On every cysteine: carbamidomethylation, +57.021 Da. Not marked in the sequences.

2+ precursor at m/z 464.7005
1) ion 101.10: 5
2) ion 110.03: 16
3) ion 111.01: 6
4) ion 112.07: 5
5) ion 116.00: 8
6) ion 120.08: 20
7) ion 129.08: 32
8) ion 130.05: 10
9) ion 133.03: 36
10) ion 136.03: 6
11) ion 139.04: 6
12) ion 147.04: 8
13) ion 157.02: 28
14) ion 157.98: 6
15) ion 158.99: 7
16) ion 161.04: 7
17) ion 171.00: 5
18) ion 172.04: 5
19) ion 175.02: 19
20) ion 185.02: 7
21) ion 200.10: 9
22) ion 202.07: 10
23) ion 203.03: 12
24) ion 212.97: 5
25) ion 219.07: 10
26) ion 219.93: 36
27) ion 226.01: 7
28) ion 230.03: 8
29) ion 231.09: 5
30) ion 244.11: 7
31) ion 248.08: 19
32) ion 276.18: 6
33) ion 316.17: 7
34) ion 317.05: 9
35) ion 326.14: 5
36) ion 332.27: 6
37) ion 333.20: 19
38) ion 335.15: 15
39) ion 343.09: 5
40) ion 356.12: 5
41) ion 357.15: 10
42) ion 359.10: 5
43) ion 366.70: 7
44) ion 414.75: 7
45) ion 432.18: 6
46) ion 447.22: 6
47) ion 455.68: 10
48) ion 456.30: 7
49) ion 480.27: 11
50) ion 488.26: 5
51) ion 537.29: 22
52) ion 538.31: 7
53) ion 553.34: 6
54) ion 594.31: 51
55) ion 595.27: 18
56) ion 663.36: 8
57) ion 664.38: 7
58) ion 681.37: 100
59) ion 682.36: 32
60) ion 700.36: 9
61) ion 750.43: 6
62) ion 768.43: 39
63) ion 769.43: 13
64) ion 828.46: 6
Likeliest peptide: CSSGGFGSR(+14.02) (confidence 0.60)
Observed mass: 927.386 Da
Peak assignments: {"y(7)": 681.37, "y(6)": 594.31, "y(8)": 768.43, "a(1)": 133.03, "y(7) M+1": 682.36, "y(5)": 537.29, "immonium F": 120.08, "b(2)": 248.08, "y(3)": 333.20, "y(6) M+1": 595.27, "b(3)": 335.15, "y(8) M+1": 769.43, "y(4)": 480.27, "parent-H2O 2+": 455.68, "b(3)-H2O": 317.05, "b(2)-H2O": 230.03, "y(7)-H2O": 663.36, "y(5) M+1": 538.31, "y(3)-NH3": 316.17, "y(8)-H2O": 750.43, "y(2)": 276.18, "y(1)-NH3": 172.04}

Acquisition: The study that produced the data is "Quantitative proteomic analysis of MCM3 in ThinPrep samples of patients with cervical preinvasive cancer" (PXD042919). Species of origin: Homo sapiens. The protein sample was treated with trypsin for digestion. Fragment m/z values are accurate only to about 0.5.